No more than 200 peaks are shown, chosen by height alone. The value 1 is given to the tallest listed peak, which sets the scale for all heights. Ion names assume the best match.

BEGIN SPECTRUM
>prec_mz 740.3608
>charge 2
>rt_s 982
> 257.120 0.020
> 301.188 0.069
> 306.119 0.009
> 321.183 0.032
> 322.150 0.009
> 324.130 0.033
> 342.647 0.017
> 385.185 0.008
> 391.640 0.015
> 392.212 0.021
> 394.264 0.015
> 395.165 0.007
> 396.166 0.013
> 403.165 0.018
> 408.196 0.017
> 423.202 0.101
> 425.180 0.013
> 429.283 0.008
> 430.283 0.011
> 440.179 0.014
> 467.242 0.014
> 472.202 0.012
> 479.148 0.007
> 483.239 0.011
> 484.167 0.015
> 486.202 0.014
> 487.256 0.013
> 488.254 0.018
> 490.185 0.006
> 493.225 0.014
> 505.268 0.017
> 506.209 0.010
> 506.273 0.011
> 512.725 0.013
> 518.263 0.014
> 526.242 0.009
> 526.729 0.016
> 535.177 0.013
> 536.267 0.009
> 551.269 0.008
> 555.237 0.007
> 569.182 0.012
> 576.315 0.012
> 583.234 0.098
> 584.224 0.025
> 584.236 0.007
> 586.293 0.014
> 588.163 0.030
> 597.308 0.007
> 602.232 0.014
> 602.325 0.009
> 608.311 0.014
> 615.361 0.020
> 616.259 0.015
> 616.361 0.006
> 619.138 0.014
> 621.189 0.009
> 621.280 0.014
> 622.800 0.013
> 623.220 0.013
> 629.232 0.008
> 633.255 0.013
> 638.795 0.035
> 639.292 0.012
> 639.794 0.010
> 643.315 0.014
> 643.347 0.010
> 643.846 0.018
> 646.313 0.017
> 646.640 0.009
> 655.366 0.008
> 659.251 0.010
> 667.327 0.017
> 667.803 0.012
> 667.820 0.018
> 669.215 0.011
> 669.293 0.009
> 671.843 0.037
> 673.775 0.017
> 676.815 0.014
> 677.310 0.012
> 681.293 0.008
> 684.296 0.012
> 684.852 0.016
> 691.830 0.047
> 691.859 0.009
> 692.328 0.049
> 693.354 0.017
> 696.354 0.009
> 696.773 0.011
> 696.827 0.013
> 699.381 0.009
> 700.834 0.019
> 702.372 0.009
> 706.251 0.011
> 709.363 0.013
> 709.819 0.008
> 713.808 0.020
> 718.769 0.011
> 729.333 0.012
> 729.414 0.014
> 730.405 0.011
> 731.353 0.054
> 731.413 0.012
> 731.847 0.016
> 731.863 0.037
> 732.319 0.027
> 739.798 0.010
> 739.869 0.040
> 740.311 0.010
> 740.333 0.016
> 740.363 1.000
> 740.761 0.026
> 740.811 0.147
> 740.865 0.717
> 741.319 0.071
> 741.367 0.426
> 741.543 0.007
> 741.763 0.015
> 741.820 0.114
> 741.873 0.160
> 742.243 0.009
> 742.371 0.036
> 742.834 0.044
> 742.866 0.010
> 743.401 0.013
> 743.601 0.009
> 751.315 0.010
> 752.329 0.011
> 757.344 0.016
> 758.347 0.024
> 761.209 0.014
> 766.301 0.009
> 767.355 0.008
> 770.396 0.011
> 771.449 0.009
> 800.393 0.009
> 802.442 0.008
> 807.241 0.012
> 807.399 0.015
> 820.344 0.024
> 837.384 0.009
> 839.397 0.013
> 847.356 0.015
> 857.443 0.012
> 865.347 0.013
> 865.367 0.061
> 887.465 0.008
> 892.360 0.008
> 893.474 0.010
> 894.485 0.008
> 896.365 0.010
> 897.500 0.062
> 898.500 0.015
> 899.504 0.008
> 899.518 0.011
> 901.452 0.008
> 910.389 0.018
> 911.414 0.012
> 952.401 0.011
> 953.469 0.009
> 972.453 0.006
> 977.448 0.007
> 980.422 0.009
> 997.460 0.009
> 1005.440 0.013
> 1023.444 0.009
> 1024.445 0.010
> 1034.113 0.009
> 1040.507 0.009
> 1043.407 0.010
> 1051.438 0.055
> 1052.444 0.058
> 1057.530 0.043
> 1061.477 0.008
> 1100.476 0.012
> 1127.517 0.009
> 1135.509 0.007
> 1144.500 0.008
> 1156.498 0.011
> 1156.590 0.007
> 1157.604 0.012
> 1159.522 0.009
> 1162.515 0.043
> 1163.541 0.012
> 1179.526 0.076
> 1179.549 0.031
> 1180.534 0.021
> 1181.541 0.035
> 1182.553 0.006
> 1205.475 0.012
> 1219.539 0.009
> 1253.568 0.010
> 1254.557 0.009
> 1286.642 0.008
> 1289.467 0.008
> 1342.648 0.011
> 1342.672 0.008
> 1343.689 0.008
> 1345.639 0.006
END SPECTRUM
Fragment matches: 301.188 [y3]; 429.283 [y4]; 615.361 [y5]; 729.414 [y6]; 897.500 [y8]; 1057.530 [y9]; 1156.590 [y10]; 643.315 [y11++]; 1342.648 [y12]; 671.843 [y12++]; 324.130 [b3]; 423.202 [b4]; 583.234 [b5]; 751.315 [b7]; 865.367 [b8]; 1051.438 [b9]; 1179.526 [b10]; 638.795 [b11++]; 392.212 [y7-NH3++]; 1040.507 [y9-NH3]; 306.119 [b3-H2O]; 847.356 [b8-H2O]; 1162.515 [b10-NH3]; 555.237 [a5]; 1023.444 [a9]; 731.353 [precursor-H2O++]; 740.363 [precursor++]; 486.202 [int EVC[+57.0215]P]; 584.236 [b5 13C]; 616.361 [y5 13C]; 639.292 [b11++ 13C]; 639.794 [b11++ 13C2]; 740.865 [precursor++ 13C]; 741.367 [precursor++ 13C2]; 898.500 [y8 13C]; 899.504 [y8 13C2]; 1024.445 [a9 13C]; 1052.444 [b9 13C]; 1180.534 [b10 13C]
Proposed sequence: HGEVC[+57.0215]PANWKPGK, 99%
PTMs: carbamidomethylation on C5 | Molecular formula: C65H98N20O18S | Monoisotopic mass: 1478.7089 Da | Share of listed intensity explained: 55% | Backbone bonds with an ion: 10 of 12 | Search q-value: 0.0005 | Neutral mass: 1478.707 Da

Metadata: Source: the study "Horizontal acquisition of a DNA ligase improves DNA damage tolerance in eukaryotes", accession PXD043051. Organism: Adineta vaga. Experimental condition: material: whole animal soluble protein extract. For digestion, trypsin was used. The spectra were recorded on timsTOF Pro.